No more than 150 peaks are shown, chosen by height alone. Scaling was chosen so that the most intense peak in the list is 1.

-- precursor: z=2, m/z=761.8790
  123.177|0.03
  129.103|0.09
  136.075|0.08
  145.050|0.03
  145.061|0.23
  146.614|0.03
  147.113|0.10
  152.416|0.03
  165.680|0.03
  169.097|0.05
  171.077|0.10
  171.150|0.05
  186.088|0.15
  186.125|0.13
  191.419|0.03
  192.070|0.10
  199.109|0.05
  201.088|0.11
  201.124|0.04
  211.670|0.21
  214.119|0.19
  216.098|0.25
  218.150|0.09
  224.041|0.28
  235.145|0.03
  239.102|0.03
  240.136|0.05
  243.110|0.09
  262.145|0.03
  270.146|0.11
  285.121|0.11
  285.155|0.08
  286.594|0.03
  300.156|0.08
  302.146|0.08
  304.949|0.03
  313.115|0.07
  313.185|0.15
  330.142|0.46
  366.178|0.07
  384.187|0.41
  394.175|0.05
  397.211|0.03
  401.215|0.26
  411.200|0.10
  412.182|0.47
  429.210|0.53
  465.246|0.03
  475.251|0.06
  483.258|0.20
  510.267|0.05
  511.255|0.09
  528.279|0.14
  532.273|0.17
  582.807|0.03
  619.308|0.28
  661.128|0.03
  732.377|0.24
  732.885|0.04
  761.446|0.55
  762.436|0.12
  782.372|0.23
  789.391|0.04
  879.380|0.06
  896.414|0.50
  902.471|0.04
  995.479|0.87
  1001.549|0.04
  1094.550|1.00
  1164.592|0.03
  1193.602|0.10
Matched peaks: y10 at 1094.550, y9 at 995.479, b5 at 429.210, y8 at 896.414, b5-NH3 at 412.182, b4 at 330.142, y6 at 619.308, a5 at 401.215, b3 at 216.098, b2 at 145.061, y7 at 782.372, int(NV) at 214.119, y5 at 532.273, int(AN) at 186.088, b6 at 528.279, int(NV-CO) at 186.125, b5-H2O at 411.200, y1 at 147.113, b6-NH3 at 511.255, y1-H2O at 129.103, y2 at 218.150, int(GAN) at 243.110, int(ANV) at 285.155, Y immonium at 136.075, a4 at 302.146, b4-NH3 at 313.115, y4 at 475.251, y8-NH3 at 879.380, b6-H2O at 510.267, y2-NH3 at 201.124
Peptide: SGANVVVNYSGNE[Methyl]AK - 90%
Modified residues: methylation on E13
Molecular formula: C64H103N19O24
Calculated monoisotopic mass: 1521.7423 Da
Matched intensity: 65%
Backbone bonds with an ion: 12 of 14
From protein: 3-oxoacyl-[acyl-carrier-protein] reductase FabG (fabG, P51831)
Species: Bacillus subtilis
Measured neutral mass: 1521.743 Da
Stretches of unproven order: S1-G2, N12-E13

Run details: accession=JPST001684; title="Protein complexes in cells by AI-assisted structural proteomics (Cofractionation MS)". Sample: Bacillus subtilis subsp. subtilis str. 168. Sample conditions: strain: 168. Proteins were digested with trypsin. Instrument used: Q Exactive.